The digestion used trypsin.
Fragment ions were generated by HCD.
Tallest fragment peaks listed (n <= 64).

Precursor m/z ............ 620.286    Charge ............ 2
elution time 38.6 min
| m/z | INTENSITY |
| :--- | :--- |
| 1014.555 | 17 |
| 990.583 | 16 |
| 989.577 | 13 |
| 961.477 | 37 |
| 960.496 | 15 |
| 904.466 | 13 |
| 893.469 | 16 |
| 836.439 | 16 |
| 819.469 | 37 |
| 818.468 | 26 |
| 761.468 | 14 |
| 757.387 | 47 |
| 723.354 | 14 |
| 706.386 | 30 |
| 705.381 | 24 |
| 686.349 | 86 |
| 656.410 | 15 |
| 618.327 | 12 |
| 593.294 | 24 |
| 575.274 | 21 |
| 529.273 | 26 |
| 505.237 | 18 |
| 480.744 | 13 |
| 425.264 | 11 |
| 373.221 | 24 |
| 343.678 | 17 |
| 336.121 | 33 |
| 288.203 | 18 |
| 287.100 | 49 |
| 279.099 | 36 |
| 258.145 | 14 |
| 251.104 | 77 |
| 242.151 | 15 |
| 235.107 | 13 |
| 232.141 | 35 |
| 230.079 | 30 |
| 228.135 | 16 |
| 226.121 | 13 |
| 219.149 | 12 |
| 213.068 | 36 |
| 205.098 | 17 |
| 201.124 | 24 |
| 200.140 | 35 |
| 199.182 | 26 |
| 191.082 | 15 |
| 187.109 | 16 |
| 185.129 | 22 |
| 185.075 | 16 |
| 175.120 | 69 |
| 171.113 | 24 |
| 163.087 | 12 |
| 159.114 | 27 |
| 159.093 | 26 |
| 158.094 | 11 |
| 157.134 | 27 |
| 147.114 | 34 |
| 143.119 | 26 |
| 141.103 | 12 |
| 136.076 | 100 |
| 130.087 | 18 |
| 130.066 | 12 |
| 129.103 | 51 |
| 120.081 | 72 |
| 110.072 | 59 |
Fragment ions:
imm(Y)	136.076
y6	686.349
a2	251.104
imm(F)	120.081
y1	175.120
y7	757.387
y9	961.477
b2	279.099
b3	336.121
y3	373.221
y6²⁺	343.678
y1-NH3	158.094
Putative IDs:
#1 DYGFAPTDTPR (confidence 0.99)
PTMs: none
Formula: C55H78N14O19
Bonds covered: 6 of 10